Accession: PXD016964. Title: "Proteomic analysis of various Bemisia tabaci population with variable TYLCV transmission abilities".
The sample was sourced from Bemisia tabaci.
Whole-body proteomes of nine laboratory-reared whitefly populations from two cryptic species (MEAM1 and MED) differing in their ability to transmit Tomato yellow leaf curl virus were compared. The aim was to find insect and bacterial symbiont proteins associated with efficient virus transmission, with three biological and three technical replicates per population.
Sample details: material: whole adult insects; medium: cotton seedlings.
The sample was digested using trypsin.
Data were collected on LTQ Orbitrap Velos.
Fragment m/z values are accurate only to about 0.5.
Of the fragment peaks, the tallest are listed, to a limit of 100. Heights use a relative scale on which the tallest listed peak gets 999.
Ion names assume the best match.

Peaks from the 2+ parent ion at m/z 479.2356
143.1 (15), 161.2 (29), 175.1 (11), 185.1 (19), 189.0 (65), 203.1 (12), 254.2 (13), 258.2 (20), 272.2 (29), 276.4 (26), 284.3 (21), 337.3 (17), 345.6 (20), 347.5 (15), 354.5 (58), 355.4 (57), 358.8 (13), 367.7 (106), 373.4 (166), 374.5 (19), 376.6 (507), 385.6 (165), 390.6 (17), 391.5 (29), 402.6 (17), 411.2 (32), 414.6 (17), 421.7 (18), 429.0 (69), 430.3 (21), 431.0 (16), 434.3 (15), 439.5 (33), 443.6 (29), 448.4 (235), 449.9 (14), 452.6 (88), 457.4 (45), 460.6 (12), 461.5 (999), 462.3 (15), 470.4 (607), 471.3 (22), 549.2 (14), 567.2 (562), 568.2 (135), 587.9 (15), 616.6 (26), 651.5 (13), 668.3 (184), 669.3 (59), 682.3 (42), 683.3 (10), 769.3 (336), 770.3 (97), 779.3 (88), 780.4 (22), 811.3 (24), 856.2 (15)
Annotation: {"161.2": "a2", "189.0": "b2", "272.2": "b3-H2O", "284.3": "y5 2+", "385.6": "y7 2+", "567.2": "y5", "568.2": "y5 isotope", "668.3": "y6", "669.3": "y6 isotope", "682.3": "b7", "683.3": "b7 isotope", "769.3": "y7", "770.3": "y7 isotope", "811.3": "b8"}
Sequence: TSTTPGHEK [99%]
Theoretical neutral mass: 956.4563 Da; Matched intensity: 33%; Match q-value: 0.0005; Source protein: GTP cyclohydrolase 1 (A0A7S5HG72); Taxon: Bemisia tabaci; Measured neutral mass: 956.457 Da; Order taken from the database: T1-S2, P5-H7